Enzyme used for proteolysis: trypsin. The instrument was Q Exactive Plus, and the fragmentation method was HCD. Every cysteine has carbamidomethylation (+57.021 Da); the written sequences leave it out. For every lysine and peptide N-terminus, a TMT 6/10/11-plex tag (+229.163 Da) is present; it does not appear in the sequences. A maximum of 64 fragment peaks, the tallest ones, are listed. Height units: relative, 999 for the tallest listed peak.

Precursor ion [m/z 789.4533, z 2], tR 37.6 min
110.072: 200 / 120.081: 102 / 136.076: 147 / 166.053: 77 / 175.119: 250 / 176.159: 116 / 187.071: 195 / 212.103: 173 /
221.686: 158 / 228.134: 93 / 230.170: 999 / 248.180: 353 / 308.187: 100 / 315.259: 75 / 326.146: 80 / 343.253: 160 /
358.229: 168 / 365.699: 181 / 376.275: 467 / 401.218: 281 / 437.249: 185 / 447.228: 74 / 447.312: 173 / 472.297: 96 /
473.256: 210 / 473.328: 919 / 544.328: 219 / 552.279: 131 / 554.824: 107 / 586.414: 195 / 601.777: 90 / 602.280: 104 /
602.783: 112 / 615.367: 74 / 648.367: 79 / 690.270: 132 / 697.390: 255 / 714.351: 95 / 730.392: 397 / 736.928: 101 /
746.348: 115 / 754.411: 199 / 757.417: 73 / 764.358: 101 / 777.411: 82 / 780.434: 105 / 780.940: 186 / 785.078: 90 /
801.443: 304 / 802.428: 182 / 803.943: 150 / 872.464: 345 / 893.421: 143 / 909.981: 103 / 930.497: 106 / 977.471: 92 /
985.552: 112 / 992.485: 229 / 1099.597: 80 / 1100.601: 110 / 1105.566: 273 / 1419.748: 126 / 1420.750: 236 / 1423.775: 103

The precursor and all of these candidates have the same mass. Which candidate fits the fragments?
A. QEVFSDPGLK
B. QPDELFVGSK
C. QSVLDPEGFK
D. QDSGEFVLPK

(D)
Matched ions (b and y): 2 for A, 2 for B, 3 for C and 9 for D.

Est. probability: 99%
Assigned peaks: 230.170: cleaved tag, 473.328: y_2, 376.275: y_1, 1105.566: b_8, 992.485: b_7, 544.328: y_8-H2O²⁺, 473.256: b_2, 586.414: y_3, 780.940: precursor-NH3²⁺, 358.229: b_1, 893.421: b_6, 746.348: b_5, 780.434: precursor-H2O²⁺, 120.081: immonium F, 472.297: y_6-H2O²⁺